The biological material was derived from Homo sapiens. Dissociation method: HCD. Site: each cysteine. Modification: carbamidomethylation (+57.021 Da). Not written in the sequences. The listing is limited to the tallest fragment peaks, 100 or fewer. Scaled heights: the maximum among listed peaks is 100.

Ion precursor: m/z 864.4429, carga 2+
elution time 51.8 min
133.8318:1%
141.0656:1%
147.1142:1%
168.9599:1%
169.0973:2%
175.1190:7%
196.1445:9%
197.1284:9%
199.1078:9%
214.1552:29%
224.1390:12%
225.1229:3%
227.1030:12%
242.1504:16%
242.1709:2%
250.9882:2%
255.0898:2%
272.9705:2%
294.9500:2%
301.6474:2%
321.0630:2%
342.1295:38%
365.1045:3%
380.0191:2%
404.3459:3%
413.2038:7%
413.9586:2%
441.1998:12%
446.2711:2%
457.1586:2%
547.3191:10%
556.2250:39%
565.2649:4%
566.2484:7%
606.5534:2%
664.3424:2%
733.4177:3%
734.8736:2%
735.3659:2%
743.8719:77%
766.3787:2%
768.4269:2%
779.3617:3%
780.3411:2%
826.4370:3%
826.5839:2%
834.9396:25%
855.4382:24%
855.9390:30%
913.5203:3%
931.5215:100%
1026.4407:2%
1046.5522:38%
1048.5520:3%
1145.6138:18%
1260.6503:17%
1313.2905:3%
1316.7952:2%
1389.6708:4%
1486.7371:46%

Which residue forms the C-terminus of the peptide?
Arginine (R).

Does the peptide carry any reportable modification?
No, there is none to report.

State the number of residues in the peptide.
16 residues in total.

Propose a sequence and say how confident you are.
QLPEDVDPTSVTSALR
Confidence in the match: secure

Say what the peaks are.
931.5215 y9, 743.8719 y14^2, 1486.7371 y14, 556.2250 internal-PEDVD, 1046.5522 y10, 342.1295 internal-PED, 855.9390 p-NH3^2, 214.1552 a2, 855.4382 p-H2O^2, 1145.6138 y11, 1260.6503 y12, 242.1504 b2, 224.1390 b2-H2O, 441.1998 internal-PEDV, 227.1030 internal-PE, 547.3191 y5, 199.1078 internal-PT, 566.2484 b5-NH3, 413.2038 internal-VDPT, 175.1190 y1, 565.2649 b5-H2O, 1389.6708 y13, 733.4177 y7, 779.3617 b7-H2O, 913.5203 y9-H2O, 225.1229 b2-NH3, 446.2711 y4, 735.3659 y14-NH3^2, 780.3411 b7-NH3, 734.8736 y14-H2O^2

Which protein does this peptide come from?
Heat shock protein beta-7 (HSPB7, Q9UBY9), residues 127 to 142.

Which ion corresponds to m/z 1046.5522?
mz=1046.5522; ion=y10; description=the last 10 residues (DPTSVTSALR), charge 1+